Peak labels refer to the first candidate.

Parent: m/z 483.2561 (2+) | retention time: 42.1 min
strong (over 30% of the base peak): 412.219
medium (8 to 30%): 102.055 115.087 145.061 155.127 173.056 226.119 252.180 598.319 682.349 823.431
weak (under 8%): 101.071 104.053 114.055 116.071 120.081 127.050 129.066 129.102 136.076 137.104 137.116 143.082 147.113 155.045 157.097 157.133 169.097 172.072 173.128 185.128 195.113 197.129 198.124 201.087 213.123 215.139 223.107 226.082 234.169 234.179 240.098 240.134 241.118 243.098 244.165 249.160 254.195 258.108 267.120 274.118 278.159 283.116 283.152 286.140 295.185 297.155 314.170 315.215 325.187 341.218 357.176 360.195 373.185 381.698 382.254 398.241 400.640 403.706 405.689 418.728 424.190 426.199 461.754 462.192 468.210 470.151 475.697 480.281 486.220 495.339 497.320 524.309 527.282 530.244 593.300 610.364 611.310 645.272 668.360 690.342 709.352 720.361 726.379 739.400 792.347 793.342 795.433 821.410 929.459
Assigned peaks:
147.11,y(1) +K
244.17,y(2) +P
341.22,y(3) +P
398.24,y(4) +G
527.28,y(5) +E
598.32,y(6) +A
726.38,y(7) +Q
823.43,y(8) +P
412.22,y(8) 2+
143.08,b(1) +(carb)-V
240.13,b(2) +P
129.10,y(1)-H2O
709.35,y(7)-NH3
403.71,y(8)-NH3 2+
115.09,a(1)
240.10,AEG-H2O internal
258.11,AEG internal
297.16,PQA internal
426.20,PQAE internal
101.07,immonium Q
102.06,immonium E
Proposed peptides:
* (carb)-VPQAEGPPK, probability 0.99
Calculated monoisotopic mass: 964.4978 Da; Mass error: -0.2 ppm; Source protein: Protein scribble homolog (SCRIB, Q14160); Location: 1367-1375; Stretches of unproven order: none

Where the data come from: The sample was obtained from Homo sapiens. Conditions of this sample: material: cells; strain: 143B.TK- and its rho0 derivative (mixed); method: SILAC labelling, Q Exactive; silac mix: rho0 cells versus parental 143B.TK- cells. The digest was prepared with trypsin. For these spectra the fragmentation method was HCD.